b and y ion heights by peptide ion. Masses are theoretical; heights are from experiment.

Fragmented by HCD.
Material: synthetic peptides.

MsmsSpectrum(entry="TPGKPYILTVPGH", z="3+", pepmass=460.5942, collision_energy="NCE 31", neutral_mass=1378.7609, peaks={156.08: (25, "y1"), 199.11: (4, "b2"), 213.10: (8, "y2"), 310.15: (100, "y3"), 312.18: (1, "y6 2+"), 322.67: (1, "b6 2+"), 379.22: (3, "b7 2+"), 384.22: (3, "b4"), 409.22: (13, "y4"), 435.76: (2, "b8 2+"), 498.78: (2, "y9 2+"), 510.27: (11, "y5"), 591.34: (2, "y11 2+"), 623.35: (8, "y6"), 639.86: (2, "y12 2+"), 644.34: (8, "b6"), 736.44: (1, "y7"), 757.42: (13, "b7"), 870.51: (2, "b8"), 996.55: (2, "y9")})

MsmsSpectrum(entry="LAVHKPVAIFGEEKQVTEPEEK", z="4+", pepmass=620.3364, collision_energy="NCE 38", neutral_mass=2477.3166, peaks={147.11: (26, "y1"), 185.13: (30, "b2"), 276.16: (26, "y2"), 284.20: (3, "b3"), 373.24: (8, "b7 2+"), 405.20: (3, "y3"), 408.76: (7, "b8 2+"), 421.26: (17, "b4"), 465.30: (3, "b9 2+"), 502.25: (100, "y4"), 549.35: (20, "b5"), 608.81: (4, "y10 2+"), 631.29: (11, "y5"), 646.40: (7, "b6"), 673.33: (4, "y11 2+"), 701.84: (11, "y12 2+"), 732.34: (32, "y6"), 745.47: (9, "b7"), 775.37: (16, "y13 2+"), 816.51: (21, "b8"), 824.46: (5, "b15 2+"), 831.41: (26, "y7"), 867.43: (7, "y15 2+"), 929.59: (7, "b9"), 959.47: (17, "y8"), 965.49: (5, "y17 2+"), 1029.54: (8, "y18 2+"), 1087.56: (5, "y9"), 1216.61: (3, "y10"), 1402.67: (5, "y12")})

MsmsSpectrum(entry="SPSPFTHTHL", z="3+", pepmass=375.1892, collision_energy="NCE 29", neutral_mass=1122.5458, peaks={132.10: (95, "y1"), 185.09: (75, "b2"), 254.14: (7, "y4 2+"), 269.16: (32, "y2"), 272.12: (4, "b3"), 378.20: (9, "y6 2+"), 426.72: (100, "y7 2+"), 470.24: (54, "y8 2+"), 507.27: (23, "y4"), 608.32: (43, "y5"), 755.38: (41, "y6"), 852.44: (20, "y7"), 939.47: (6, "y8")})

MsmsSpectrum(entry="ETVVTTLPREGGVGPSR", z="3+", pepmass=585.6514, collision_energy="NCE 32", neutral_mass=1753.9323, peaks={175.12: (2, "y1"), 231.10: (5, "b2"), 330.17: (3, "b3"), 416.23: (1, "y4"), 506.27: (18, "y10 2+"), 562.81: (10, "y11 2+"), 613.34: (34, "y12 2+"), 629.34: (2, "y7"), 663.86: (100, "y13 2+"), 713.39: (54, "y14 2+"), 758.38: (1, "y8"), 762.93: (24, "y15 2+"), 813.45: (2, "y16 2+")})

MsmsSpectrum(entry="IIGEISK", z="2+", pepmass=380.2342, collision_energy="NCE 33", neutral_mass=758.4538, peaks={147.11: (30, "y1"), 227.18: (7, "b2"), 234.14: (93, "y2"), 284.20: (2, "b3"), 347.23: (38, "y3"), 413.24: (4, "b4"), 476.27: (7, "y4"), 533.29: (100, "y5"), 646.38: (42, "y6")})

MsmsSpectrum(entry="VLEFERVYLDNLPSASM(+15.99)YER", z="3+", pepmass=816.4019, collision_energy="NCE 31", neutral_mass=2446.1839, peaks={175.12: (6, "y1"), 213.16: (18, "b2"), 342.20: (5, "b3"), 467.22: (2, "y3"), 478.71: (53, "y8 2+"), 518.78: (2, "b8 2+"), 614.26: (2, "y4"), 632.83: (5, "b10 2+"), 689.85: (5, "b11 2+"), 701.29: (11, "y5"), 746.40: (10, "b12 2+"), 772.33: (9, "y6"), 774.41: (3, "b6"), 859.36: (20, "y7"), 873.48: (10, "b7"), 956.41: (100, "y8"), 1036.55: (13, "b8"), 1053.50: (7, "y17 2+"), 1069.50: (1, "y9"), 1118.02: (5, "y18 2+"), 1149.63: (7, "b9"), 1264.66: (17, "b10"), 1378.70: (24, "b11"), 1491.78: (11, "b12")})

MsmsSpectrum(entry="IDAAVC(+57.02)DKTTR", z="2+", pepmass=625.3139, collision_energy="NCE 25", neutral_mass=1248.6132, peaks={175.12: (5, "y1"), 229.12: (18, "b2"), 276.17: (1, "y2"), 300.16: (19, "b3"), 371.19: (20, "b4"), 377.21: (6, "y3"), 390.69: (3, "y6 2+"), 440.22: (7, "y7 2+"), 470.26: (10, "b5"), 475.74: (16, "y8 2+"), 505.31: (16, "y4"), 511.26: (100, "y9 2+"), 568.77: (38, "y10 2+"), 620.34: (10, "y5"), 630.29: (2, "b6"), 745.32: (4, "b7"), 780.37: (55, "y6"), 879.44: (27, "y7"), 950.47: (13, "y8"), 1021.51: (12, "y9"), 1075.51: (2, "b10"), 1136.54: (5, "y10")})

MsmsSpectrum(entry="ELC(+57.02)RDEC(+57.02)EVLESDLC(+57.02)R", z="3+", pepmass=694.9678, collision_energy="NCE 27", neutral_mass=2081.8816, peaks={175.12: (9, "y1"), 224.62: (3, "y3 2+"), 243.13: (19, "b2"), 335.15: (8, "y2"), 446.71: (9, "y7 2+"), 448.23: (19, "y3"), 482.19: (6, "b7 2+"), 546.71: (39, "b8 2+"), 563.26: (18, "y4"), 596.24: (19, "b9 2+"), 650.29: (79, "y5"), 652.78: (4, "b10 2+"), 779.34: (100, "y6"), 803.34: (7, "b6"), 892.42: (89, "y7"), 920.88: (8, "y14 2+"), 963.37: (6, "b7"), 991.49: (11, "y8"), 1092.41: (48, "b8"), 1191.48: (39, "b9"), 1304.56: (6, "b10")})

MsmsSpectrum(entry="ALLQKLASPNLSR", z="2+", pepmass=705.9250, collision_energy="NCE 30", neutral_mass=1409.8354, peaks={175.12: (7, "y1"), 185.13: (27, "b2"), 262.15: (4, "y2"), 298.21: (21, "b3"), 426.27: (12, "b4"), 493.29: (16, "y9 2+"), 554.37: (10, "b5"), 557.32: (11, "y10 2+"), 586.33: (29, "y5"), 613.86: (27, "y11 2+"), 667.45: (26, "b6"), 670.41: (7, "y12 2+"), 673.36: (51, "y6"), 738.49: (13, "b7"), 744.40: (96, "y7"), 825.52: (7, "b8"), 857.48: (100, "y8"), 985.58: (55, "y9"), 1113.64: (22, "y10"), 1226.72: (6, "y11")})

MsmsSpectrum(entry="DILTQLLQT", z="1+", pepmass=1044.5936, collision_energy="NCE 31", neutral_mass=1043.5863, peaks={229.12: (75, "b2"), 248.12: (14, "y2"), 342.20: (76, "b3"), 361.21: (7, "y3"), 443.25: (47, "b4"), 571.31: (70, "b5"), 684.39: (100, "b6"), 797.48: (14, "b7"), 925.54: (4, "b8")})